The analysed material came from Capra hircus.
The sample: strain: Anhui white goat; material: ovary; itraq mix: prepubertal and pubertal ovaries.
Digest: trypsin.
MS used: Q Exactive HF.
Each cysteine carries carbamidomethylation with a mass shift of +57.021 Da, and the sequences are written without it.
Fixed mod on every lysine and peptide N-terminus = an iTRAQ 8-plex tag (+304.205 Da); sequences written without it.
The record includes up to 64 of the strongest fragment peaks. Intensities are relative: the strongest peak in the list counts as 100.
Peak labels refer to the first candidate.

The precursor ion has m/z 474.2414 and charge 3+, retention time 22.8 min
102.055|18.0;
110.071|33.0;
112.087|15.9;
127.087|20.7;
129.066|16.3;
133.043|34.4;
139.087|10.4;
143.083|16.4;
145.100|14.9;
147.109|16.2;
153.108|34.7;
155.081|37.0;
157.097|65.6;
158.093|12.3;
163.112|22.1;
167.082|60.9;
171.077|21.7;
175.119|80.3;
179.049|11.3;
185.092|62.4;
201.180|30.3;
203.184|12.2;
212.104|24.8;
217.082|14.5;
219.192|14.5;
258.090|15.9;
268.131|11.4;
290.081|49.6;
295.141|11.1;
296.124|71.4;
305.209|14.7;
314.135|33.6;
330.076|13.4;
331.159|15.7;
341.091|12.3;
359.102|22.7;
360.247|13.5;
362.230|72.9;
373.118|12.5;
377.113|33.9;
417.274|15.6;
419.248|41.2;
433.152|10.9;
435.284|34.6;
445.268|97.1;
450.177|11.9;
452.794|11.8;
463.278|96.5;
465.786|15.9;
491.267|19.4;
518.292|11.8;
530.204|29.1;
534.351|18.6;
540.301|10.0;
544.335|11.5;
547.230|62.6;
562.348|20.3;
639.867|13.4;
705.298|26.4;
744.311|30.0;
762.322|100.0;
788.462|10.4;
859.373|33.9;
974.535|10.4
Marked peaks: 175.119 is y1 +R, 450.177 is y3 +CD, 547.230 is y4 +P, 705.298 is y6 +GT, 762.322 is y7 +G, 859.373 is y8 +P, 362.230 is b1 +G, 463.278 is b2 +T, 562.348 is b3 +V, 158.093 is y1-NH3, 433.152 is y3-NH3, 530.204 is y4-NH3, 744.311 is y7-H2O, 445.268 is b2-H2O, 544.335 is b3-H2O, 435.284 is a2, 534.351 is a3, 127.087 is PG-CO internal, 155.081 is PG internal, 212.104 is PGG internal, 258.090 is PC internal, 373.118 is PCD internal, 112.087 is immonium R-NH3, 133.043 is immonium C(cam)
Peptide call: GTVPGGTPCDR (99%)
Calculated mass: 1419.7083 Da
Precursor error: -4.2 ppm
Backbone bonds with an ion: 8 of 10
Precursor neutral mass: 1419.702 Da
Order not shown by the fragments: G6-T7, C9-D10